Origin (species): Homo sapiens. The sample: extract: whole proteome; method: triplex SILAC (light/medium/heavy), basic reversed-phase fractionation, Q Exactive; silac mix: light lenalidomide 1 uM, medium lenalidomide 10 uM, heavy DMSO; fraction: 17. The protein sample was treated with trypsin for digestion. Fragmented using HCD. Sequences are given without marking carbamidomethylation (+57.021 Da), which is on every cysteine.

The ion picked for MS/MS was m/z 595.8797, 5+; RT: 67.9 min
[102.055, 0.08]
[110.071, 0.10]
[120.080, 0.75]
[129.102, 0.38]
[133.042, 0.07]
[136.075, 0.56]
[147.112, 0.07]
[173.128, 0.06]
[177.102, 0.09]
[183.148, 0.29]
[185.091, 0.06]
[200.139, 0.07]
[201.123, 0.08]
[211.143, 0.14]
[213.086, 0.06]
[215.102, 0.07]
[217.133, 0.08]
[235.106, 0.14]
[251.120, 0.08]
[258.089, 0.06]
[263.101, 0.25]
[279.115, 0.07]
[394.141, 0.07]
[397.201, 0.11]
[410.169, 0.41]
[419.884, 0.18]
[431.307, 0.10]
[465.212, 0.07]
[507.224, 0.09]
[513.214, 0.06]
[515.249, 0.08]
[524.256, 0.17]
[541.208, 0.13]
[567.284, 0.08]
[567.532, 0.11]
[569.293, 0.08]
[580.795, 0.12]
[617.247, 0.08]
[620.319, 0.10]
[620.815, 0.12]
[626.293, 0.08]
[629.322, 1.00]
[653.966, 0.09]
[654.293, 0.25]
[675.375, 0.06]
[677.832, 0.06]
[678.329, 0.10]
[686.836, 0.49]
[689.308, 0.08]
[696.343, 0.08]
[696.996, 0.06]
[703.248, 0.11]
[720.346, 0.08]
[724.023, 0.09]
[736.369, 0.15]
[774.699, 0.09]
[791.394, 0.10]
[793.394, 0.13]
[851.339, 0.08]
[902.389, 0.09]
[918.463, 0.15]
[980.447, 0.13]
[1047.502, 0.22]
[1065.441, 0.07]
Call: FDFMLYAKPCCAVDPIENEEDRKK - 99%
Chemical formula: C130H199N33O41S3
Precursor mass error: -1.4 ppm
Explained intensity: 82%
Backbone bonds with an ion: 15 of 23
Protein match: E3 ubiquitin-protein ligase UBR4 (UBR4, Q5T4S7)
Residues whose order the peaks leave open: F1-D2, A7-K8, P9-A12, N18-E19, E20-D21, R22-K23
Interpreted peaks: 102.055 [imm. E]; 120.080 [imm. F]; 129.102 [y1-H2O]; 133.042 [imm. C(cam)]; 136.075 [imm. Y]; 147.112 [y1]; 183.148 [int. PI-CO]; 185.091 [int. DP-CO]; 200.139 [int. AK]; 211.143 [int. PI]; 213.086 [int. DP]; 215.102 [int. VD]; 235.106 [a2]; 251.120 [int. FM-CO]; 258.089 [int. PC]; 263.101 [b2]; 279.115 [int. FM]; 394.141 [int. DFM]; 410.169 [b3]; 419.884 [y10+++]; 431.307 [y3]; 507.224 [int. DFML]; 513.214 [a4]; 515.249 [y8-H2O++]; 524.256 [y8++]; 541.208 [b4]; 580.795 [y9++]; 620.319 [y10-H2O++]; 620.815 [y10-NH3++]; 626.293 [a5]; 629.322 [y10++]; 653.966 [y16+++]; 654.293 [b5]; 675.375 [y5]; 677.832 [y11-H2O++]; 678.329 [y11-NH3++]; 686.836 [y11++]; 703.248 [int. PCCAVD]; 720.346 [y18+++]; 736.369 [y12++]; 774.699 [y19+++]; 918.463 [y7]; 980.447 [y16++]; 1047.502 [y8]